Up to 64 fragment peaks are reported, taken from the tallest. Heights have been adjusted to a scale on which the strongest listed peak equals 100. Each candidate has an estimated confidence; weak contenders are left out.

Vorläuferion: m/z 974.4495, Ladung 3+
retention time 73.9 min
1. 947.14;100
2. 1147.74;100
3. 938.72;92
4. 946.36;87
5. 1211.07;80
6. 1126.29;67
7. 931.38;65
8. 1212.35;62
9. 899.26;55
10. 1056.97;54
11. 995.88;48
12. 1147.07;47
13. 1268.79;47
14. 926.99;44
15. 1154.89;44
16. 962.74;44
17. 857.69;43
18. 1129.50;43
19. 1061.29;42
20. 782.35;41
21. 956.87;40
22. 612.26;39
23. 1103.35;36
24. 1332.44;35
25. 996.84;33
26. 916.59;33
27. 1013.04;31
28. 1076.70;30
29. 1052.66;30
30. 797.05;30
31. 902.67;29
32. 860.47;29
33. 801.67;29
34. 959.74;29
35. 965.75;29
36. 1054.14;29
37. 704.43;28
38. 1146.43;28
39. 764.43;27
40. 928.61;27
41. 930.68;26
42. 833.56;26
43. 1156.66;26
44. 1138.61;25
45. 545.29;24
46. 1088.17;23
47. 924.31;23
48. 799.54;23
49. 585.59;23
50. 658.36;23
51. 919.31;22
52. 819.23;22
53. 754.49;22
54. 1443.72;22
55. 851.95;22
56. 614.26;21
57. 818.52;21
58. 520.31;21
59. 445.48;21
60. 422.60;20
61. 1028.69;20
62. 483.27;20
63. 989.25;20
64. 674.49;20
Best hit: Q[+0.9840]EELESTEVGVQGGAFEGTHMGPFVER - 20%; else QEELESTEVGVQ[+0.9840]GGAFEGTHMGPFVER - 15%
Peak annotations (top candidate): 483.27 -> b4-H2O; 612.26 -> b5-H2O; 704.43 -> y6; 818.52 -> b7 or y7-NH3; 860.47 -> y16++; 919.31 -> a8; 938.72 -> y18++; 1052.66 -> y20++; 1103.35 -> y21++ or b10; 1146.43 -> y22++; 1211.07 -> y23++; 1332.44 -> y25++

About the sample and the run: The biological source of the sample is Homo sapiens. The sample was digested using trypsin. These are CID spectra acquired on LTQ Orbitrap Elite. Low-resolution MS/MS; allow 0.5 m/z on fragment masses.